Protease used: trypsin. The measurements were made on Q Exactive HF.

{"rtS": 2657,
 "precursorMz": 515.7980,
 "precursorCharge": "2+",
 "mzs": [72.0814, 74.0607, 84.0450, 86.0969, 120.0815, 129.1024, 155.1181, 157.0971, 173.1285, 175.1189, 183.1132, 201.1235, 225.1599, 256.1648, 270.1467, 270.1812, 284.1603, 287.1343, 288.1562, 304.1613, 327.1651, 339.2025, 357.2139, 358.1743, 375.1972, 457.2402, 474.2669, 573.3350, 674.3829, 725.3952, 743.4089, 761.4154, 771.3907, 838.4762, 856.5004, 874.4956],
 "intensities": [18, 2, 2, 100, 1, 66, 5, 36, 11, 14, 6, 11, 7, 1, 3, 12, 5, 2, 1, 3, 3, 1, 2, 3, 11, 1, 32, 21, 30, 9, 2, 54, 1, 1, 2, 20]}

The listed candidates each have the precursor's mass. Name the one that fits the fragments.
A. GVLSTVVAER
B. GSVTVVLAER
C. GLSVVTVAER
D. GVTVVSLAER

A. Matched b and y ions by option: 11 for A, 3 for B, 7 for C and 8 for D.

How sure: 99%
Fragment assignments:
72.0814 → immonium V
74.0607 → immonium T
84.0450 → immonium E-H2O
86.0969 → immonium L/I
129.1024 → a2
157.0971 → b2
173.1285 → internal LS-CO
175.1189 → y1
183.1132 → internal LS-H2O
201.1235 → internal LS
270.1467 → internal STV-H2O
270.1812 → b3
287.1343 → y2-NH3
288.1562 → internal STV
304.1613 → y2
339.2025 → b4-H2O
357.2139 → b4
358.1743 → y3-NH3
375.1972 → y3
457.2402 → y4-NH3
474.2669 → y4
573.3350 → y5
674.3829 → y6
743.4089 → y7-H2O
761.4154 → y7
874.4956 → y8